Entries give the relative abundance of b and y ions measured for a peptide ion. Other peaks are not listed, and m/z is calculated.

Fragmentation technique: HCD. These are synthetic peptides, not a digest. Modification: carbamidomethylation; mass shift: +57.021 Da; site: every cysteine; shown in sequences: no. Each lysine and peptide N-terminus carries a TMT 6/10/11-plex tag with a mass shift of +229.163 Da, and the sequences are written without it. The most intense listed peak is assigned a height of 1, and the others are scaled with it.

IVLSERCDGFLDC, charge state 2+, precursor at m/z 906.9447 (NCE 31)
179.048 : 0.08 "y_1"
294.075 : 0.11 "y_2"
343.254 : 0.24 "b_1"
407.159 : 0.04 "y_3"
442.323 : 0.14 "b_2"
464.295 : 0.03 "b_6++"
544.310 : 0.02 "b_7++"
555.407 : 0.09 "b_3"
601.824 : 0.73 "b_8++"
611.249 : 0.02 "y_5"
630.334 : 0.03 "b_9++"
642.439 : 0.03 "b_4"
703.869 : 0.10 "b_10++"
760.411 : 0.16 "b_11++"
771.481 : 0.05 "b_5"
817.924 : 1.00 "b_12++"
927.582 : 0.01 "b_6"
1042.408 : 0.03 "y_8"
1202.640 : 0.02 "b_8"
1258.483 : 0.03 "y_10"
1371.567 : 0.04 "y_11"
1406.730 : 0.01 "b_10"
1470.635 : 0.05 "y_12"

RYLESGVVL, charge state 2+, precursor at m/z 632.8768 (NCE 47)
132.102 : 0.29 "y_1"
231.170 : 0.26 "y_2"
386.271 : 0.48 "b_1"
396.234 : 0.63 "b_4++"
439.750 : 0.58 "b_5++"
468.261 : 1.00 "b_6++"
517.795 : 0.10 "b_7++"
549.335 : 0.10 "b_2"
567.329 : 0.02 "b_8++"
662.419 : 0.09 "b_3"
791.461 : 0.26 "b_4"
878.493 : 0.21 "b_5"
879.482 : 0.07 "y_8"
935.515 : 0.70 "b_6"
1034.583 : 0.05 "b_7"

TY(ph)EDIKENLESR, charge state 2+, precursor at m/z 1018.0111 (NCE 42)
175.119 : 0.49 "y_1"
262.151 : 1.00 "y_2"
331.218 : 0.40 "b_1"
391.194 : 0.12 "y_3"
504.278 : 0.14 "y_4"
574.248 : 0.06 "b_2"
609.356 : 0.12 "y_8++"
618.321 : 0.45 "y_5"
644.833 : 0.03 "b_6++"
703.290 : 0.12 "b_3"
709.354 : 0.04 "b_7++"
747.363 : 0.20 "y_6"
766.376 : 0.09 "b_8++"
818.317 : 0.59 "b_4"
887.439 : 0.02 "b_10++"
930.955 : 0.04 "b_11++"
931.401 : 0.10 "b_5"
1104.621 : 0.11 "y_7"
1217.705 : 0.37 "y_8"
1332.732 : 0.08 "y_9"
1461.775 : 0.04 "y_10"

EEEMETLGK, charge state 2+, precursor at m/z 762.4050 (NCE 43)
359.213 : 0.85 "b_1"
376.276 : 0.35 "y_1"
433.297 : 0.75 "y_2"
488.255 : 0.68 "b_2"
546.381 : 0.36 "y_3"
617.298 : 1.00 "b_3"
647.429 : 0.39 "y_4"
748.339 : 0.43 "b_4"
776.472 : 0.12 "y_5"
877.381 : 0.68 "b_5"
907.512 : 0.15 "y_6"
978.429 : 0.32 "b_6"
1036.555 : 0.07 "y_7"
1091.513 : 0.14 "b_7"
1165.597 : 0.14 "y_8"

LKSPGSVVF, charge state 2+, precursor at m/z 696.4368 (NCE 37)
166.086 : 0.03 "y_1"
265.155 : 0.04 "y_2"
343.254 : 0.04 "b_1"
471.313 : 0.13 "b_5++"
514.829 : 1.00 "b_6++"
564.363 : 0.59 "b_7++"
605.329 : 0.01 "y_6"
613.897 : 0.23 "b_8++"
700.512 : 0.04 "b_2"
787.544 : 0.04 "b_3"
941.618 : 0.02 "b_5"
1028.651 : 0.07 "b_6"
1049.619 : 0.02 "y_8"
1127.719 : 0.04 "b_7"

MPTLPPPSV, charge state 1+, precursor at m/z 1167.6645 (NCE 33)
205.118 : 0.01 "y_2"
302.171 : 0.14 "y_3"
361.211 : 0.50 "b_1"
399.224 : 0.52 "y_4"
458.263 : 0.03 "b_2"
496.277 : 0.96 "y_5"
559.311 : 0.45 "b_3"
609.361 : 0.02 "y_6"
672.395 : 1.00 "b_4"
769.448 : 0.09 "b_5"
807.461 : 0.03 "y_8"